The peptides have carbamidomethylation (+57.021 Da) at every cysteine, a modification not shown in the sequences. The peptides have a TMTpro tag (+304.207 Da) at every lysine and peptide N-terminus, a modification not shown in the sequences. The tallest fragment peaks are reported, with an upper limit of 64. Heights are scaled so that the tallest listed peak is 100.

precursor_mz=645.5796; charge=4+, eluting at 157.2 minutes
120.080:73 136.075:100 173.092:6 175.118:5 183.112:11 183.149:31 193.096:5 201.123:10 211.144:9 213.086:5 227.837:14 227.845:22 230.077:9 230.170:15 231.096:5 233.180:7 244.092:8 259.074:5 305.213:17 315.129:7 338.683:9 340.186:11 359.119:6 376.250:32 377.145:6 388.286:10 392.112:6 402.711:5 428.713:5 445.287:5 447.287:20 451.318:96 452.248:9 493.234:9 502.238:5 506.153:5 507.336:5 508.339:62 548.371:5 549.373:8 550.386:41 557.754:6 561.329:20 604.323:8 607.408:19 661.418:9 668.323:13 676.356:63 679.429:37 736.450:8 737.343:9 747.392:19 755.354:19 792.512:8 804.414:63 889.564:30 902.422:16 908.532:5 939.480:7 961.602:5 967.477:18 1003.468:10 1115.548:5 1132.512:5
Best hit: AANDAGYFNDEM[Oxidation]APIEVK (very strong)
Modifications: oxidation on M12 | Elemental formula: C101[13C]14H177N23[15N]4O37S | Error: +0.9 ppm | Matched intensity: 66% | Protein match: 3-ketoacyl-CoA thiolase, mitochondrial (ACAA2, P42765) | Species: Homo sapiens | Residues whose order the peaks leave open: F8-A13
Explained peaks: 120.080 immonium F, 136.075 immonium Y, 183.149 int(PI-CO), 211.144 int(PI), 230.077 int(ND), 244.092 int(DAG), 305.213 cleaved tag, 340.186 int(PIE), 359.119 int(NDE), 376.250 b1, 377.145 int(FND), 392.112 int(DEM[Oxidation]), 445.287 y5²⁺, 447.287 b2, 451.318 y1, 506.153 int(NDEM[Oxidation]), 550.386 y2, 561.329 b3, 661.418 y3-H2O, 676.356 b4, 679.429 y3, 747.392 b5, 792.512 y4, 804.414 b6, 889.564 y5, 939.480 a7, 967.477 b7

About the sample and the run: The sample material stems from Homo sapiens. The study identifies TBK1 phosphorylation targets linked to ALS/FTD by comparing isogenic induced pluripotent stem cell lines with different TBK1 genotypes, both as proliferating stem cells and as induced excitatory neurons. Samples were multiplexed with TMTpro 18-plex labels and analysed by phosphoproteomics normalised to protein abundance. Sample conditions: method: TMTpro 18-plex, Orbitrap HCD MS2. For digestion, trypsin was used. The data were collected using HCD fragmentation.